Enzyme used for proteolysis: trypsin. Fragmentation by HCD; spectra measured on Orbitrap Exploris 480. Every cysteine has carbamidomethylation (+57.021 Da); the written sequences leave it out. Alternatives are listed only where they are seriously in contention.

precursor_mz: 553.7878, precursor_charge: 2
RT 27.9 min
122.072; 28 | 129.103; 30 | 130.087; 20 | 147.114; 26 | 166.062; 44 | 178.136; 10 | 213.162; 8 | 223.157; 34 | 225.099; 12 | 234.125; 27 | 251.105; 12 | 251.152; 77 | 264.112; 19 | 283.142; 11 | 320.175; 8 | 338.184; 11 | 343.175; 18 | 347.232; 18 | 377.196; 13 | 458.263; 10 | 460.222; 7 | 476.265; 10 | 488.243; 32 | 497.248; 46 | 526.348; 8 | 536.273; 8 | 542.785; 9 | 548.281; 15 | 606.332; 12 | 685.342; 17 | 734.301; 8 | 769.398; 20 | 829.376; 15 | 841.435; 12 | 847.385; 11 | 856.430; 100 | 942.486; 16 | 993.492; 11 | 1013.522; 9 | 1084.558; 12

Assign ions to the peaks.
m/z 147.11: y1
m/z 347.23: y3
m/z 606.33: y5
m/z 769.40: y6
m/z 856.43: y7
m/z 993.49: y8
m/z 497.25: y8(2+)
m/z 251.15: b2
m/z 338.18: b3
m/z 847.39: b7
m/z 129.10: y1-H2O
m/z 130.09: y1-NH3
m/z 458.26: y4-NH3
m/z 488.24: y8-H2O(2+)
m/z 320.18: b3-H2O
m/z 829.38: b7-H2O
m/z 223.16: a2
m/z 225.10: internal HS
m/z 251.11: internal SY
m/z 460.22: internal MQSL

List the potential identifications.
1. LHSYMQSLK, probability 0.99

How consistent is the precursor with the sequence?
Compared with the calculated m/z (553.7868), the error amounts to +1.8 ppm.

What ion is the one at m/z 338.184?
The ion observed at m/z 338.184 is b3. It represents the first 3 residues (LHS), charge 1+.